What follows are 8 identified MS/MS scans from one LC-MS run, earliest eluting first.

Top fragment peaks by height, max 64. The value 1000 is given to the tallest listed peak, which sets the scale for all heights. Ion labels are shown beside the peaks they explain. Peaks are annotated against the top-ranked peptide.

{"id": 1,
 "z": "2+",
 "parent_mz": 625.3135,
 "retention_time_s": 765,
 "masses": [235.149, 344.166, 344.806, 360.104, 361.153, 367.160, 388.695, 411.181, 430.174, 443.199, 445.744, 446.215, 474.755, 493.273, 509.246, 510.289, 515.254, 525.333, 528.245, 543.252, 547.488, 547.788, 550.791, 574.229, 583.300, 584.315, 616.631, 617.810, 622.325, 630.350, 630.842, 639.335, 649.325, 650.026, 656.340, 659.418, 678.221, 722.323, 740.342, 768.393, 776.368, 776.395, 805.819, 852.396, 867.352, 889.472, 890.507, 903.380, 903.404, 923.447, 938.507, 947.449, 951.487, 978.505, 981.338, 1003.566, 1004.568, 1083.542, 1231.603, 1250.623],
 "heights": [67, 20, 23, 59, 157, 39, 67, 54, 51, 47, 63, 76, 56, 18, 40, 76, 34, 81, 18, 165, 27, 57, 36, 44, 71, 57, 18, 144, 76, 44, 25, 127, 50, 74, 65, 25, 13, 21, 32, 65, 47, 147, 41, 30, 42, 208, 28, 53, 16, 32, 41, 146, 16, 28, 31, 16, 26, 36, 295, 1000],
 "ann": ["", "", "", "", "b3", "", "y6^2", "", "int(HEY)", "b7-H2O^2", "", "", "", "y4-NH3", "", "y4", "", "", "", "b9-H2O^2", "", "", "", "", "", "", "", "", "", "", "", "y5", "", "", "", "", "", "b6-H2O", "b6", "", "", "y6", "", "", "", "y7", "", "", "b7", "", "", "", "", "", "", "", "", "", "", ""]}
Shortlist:
  C[+57.0215]SIIHEYISK | 99%
Modified residues: carbamidomethylation on C1
Mass error: -3.8 ppm
Source protein: Partitioning protein REP1 (REP1, P03871)
Residues: 195-204

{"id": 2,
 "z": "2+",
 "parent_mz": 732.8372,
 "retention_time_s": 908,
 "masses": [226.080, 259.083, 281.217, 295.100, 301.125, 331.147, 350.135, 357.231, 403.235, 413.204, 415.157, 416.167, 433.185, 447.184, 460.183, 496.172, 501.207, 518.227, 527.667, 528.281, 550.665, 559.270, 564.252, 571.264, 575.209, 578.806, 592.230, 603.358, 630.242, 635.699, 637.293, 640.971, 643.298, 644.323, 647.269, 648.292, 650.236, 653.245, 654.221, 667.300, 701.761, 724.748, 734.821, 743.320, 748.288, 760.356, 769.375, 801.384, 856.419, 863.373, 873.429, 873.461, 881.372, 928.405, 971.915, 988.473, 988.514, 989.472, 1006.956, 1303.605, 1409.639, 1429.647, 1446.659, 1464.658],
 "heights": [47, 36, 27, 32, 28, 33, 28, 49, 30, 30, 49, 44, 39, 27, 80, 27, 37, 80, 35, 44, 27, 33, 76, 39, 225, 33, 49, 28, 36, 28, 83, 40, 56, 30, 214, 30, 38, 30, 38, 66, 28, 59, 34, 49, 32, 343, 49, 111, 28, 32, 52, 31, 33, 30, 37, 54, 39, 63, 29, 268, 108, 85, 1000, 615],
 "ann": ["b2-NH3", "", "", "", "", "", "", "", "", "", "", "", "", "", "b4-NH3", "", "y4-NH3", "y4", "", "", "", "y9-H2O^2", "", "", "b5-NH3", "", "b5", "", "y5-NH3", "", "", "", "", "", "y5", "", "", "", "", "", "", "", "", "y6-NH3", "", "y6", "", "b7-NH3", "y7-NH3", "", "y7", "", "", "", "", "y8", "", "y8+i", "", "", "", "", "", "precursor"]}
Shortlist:
  QNSFDIIENDNR | 90%
Modified residues: none
Mass error: -2.9 ppm
Source protein: Uncharacterized protein ANR2 (ANR2, P36090)
Residues: 107-118

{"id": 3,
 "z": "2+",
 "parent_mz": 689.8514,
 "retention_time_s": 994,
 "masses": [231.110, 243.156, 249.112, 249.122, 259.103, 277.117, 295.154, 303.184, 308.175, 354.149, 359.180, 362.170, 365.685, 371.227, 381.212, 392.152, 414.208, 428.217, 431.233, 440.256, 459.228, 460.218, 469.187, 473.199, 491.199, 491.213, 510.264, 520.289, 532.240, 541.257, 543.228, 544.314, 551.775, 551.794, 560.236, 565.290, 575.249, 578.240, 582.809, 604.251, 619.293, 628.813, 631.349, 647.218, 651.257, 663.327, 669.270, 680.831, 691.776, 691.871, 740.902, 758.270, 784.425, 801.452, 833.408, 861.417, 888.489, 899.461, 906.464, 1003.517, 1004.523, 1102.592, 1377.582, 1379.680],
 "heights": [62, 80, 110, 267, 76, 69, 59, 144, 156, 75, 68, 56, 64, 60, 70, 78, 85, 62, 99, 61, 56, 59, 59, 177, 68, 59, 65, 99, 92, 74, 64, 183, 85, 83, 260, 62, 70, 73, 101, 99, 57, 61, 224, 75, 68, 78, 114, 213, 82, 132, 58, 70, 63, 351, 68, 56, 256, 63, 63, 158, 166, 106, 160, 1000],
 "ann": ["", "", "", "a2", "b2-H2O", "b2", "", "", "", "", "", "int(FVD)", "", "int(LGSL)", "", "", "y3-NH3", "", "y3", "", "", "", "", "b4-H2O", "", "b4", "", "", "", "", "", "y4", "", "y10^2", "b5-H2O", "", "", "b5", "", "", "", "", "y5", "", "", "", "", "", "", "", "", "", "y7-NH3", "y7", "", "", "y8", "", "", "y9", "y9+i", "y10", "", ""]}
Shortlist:
  EFVDSLGSLQQR | 99%
Modified residues: none
Mass error: -0.4 ppm
Source protein: Vacuolar protein sorting-associated protein 33 (VPS33, P20795)
Residues: 366-377

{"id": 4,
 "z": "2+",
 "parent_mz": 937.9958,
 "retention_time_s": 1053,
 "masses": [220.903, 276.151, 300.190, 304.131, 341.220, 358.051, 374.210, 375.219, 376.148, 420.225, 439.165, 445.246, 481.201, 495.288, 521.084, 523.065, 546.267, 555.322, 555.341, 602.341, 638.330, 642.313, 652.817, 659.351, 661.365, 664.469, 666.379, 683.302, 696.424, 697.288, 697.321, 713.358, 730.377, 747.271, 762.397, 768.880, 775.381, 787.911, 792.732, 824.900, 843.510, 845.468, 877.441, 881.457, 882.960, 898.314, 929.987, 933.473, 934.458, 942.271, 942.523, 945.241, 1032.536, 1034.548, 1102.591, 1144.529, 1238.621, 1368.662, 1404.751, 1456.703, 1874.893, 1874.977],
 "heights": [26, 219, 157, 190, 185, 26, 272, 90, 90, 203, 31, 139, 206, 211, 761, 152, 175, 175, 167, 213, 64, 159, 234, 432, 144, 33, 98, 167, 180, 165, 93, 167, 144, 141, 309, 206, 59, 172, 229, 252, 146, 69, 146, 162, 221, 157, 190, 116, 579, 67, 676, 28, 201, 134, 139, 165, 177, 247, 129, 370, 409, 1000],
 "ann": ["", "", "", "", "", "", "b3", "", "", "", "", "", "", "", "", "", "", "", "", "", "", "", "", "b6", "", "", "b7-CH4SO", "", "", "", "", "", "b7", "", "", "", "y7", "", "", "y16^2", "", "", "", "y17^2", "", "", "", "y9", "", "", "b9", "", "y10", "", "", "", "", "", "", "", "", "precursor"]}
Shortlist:
  IIM[+15.9949]VGEALVGTDSVQQAK | 90%
Modified residues: oxidation on M3
Mass error: -2.6 ppm
Source protein: Signal recognition particle receptor subunit alpha homolog (SRP101, P32916)
Residues: 537-554

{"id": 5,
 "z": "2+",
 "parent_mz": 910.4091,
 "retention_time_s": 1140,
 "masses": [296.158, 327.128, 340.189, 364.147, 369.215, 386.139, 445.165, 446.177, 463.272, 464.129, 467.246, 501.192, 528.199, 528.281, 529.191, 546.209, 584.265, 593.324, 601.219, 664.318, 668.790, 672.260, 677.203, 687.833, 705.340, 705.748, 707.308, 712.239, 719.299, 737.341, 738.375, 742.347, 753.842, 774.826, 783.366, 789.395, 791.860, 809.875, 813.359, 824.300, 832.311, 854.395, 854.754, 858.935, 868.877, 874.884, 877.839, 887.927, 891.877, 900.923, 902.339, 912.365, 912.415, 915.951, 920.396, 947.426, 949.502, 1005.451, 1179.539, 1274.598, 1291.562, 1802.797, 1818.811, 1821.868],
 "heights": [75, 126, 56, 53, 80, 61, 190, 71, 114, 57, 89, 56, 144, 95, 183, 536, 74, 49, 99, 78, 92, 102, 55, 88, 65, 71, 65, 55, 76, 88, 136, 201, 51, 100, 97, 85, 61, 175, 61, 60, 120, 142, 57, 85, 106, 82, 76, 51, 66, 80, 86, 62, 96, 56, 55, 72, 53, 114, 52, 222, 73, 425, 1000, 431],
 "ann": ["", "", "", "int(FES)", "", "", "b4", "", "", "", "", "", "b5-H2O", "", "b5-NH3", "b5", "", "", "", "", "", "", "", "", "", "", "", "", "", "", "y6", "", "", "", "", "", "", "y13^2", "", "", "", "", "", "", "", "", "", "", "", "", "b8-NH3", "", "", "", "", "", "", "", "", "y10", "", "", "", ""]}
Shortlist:
  NSENTPEFYFESSIR | 90%
Modified residues: none
Mass error: -1.3 ppm
Source protein: Transcription factor tau 60 kDa subunit (TFC8, Q12308)
Residues: 161-175

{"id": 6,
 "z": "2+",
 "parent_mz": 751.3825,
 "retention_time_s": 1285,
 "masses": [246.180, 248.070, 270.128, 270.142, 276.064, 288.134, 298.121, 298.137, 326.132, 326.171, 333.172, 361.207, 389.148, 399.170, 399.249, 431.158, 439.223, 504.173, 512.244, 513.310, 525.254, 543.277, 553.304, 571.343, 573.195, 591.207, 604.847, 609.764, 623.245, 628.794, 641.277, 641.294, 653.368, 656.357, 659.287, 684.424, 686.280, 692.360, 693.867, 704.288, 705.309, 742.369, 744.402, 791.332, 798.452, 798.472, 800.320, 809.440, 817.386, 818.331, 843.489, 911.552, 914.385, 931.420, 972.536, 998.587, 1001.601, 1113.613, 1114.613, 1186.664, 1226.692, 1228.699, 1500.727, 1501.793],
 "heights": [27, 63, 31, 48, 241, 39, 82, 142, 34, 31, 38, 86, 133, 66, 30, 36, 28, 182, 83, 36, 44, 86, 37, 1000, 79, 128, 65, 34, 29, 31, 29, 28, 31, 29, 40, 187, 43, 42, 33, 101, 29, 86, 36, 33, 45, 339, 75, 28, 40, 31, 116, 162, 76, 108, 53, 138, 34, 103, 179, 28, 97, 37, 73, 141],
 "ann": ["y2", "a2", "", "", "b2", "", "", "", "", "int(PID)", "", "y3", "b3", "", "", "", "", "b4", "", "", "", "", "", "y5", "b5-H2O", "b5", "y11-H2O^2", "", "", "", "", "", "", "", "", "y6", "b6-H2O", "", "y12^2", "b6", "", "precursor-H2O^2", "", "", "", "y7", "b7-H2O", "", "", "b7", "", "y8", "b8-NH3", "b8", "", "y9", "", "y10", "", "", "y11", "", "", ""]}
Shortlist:
  DC[+57.0215]LDSLNLPIDVK | 99%
Modified residues: carbamidomethylation on C2
Mass error: +0.7 ppm
Source protein: Intermembrane lipid transfer protein VPS13 (VPS13, Q07878)
Residues: 45-57

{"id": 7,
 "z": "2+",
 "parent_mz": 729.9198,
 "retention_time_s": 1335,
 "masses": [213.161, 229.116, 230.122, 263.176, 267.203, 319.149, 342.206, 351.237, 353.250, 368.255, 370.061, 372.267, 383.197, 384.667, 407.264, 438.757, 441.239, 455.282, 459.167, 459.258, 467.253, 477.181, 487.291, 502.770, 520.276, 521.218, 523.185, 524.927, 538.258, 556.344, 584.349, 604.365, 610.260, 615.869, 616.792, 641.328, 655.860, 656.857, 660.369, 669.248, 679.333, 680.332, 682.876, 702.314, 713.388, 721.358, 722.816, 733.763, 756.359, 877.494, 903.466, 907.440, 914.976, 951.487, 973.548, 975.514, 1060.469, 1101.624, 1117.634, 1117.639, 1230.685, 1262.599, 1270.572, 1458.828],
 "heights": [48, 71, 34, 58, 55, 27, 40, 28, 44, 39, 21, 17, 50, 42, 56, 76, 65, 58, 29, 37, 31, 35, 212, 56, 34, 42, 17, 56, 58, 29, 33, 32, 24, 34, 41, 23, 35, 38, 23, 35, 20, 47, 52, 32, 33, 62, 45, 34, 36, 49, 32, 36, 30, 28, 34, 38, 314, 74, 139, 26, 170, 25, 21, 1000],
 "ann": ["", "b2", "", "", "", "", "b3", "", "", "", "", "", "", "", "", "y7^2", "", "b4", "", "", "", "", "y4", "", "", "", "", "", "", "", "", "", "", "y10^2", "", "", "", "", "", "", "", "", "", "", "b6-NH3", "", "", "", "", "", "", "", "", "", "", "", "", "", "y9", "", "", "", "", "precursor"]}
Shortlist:
  DILIQFLEPSKR | 90%
Modified residues: none
Mass error: +0.6 ppm
Source protein: Endosomal/vacuolar adapter protein YPT35 (YPT35, P38815)
Residues: 201-212

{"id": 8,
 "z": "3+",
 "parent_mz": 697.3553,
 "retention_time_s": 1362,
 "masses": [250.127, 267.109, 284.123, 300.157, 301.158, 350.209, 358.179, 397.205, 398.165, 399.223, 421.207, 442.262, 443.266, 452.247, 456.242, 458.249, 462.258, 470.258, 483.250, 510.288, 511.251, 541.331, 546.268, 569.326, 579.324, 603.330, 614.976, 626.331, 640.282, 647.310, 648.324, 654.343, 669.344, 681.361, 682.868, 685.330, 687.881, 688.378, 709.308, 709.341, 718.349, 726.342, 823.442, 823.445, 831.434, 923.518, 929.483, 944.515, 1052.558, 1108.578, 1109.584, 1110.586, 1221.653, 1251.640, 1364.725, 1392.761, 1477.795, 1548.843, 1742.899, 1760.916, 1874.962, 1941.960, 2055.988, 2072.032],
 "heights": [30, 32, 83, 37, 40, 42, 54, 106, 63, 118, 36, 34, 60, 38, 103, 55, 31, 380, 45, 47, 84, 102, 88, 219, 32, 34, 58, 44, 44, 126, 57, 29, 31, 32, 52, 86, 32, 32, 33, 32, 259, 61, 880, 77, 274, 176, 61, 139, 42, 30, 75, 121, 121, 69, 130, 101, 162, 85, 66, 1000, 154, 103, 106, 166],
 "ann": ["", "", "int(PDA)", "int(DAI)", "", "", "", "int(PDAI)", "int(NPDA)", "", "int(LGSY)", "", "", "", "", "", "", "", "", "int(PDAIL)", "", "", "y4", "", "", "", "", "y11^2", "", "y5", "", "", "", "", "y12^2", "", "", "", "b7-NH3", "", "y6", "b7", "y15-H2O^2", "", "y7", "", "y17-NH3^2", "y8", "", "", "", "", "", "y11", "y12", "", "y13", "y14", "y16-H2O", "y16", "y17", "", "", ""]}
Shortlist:
  NTNPDAILGSYLLATHFDK | 99%
Modified residues: none
Mass error: -1.9 ppm
Source protein: Serine/threonine-protein kinase TOR1 (TOR1, P35169)
Residues: 1728-1746

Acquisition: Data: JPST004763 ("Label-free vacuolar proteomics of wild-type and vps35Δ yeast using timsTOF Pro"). Species sampled: Saccharomyces cerevisiae. Vacuoles were isolated from wild-type and vps35 deletion Saccharomyces cerevisiae grown to stationary phase and analysed by label-free proteomics. The aim was to identify retromer cargoes that accumulate in vacuoles when the retromer subunit Vps35 is missing. Recorded for this sample: strain: BY4741; material: isolated vacuoles; genotype: vps35 deletion; time: stationary phase. The digest was prepared with trypsin. Acquisition instrument: timsTOF Pro.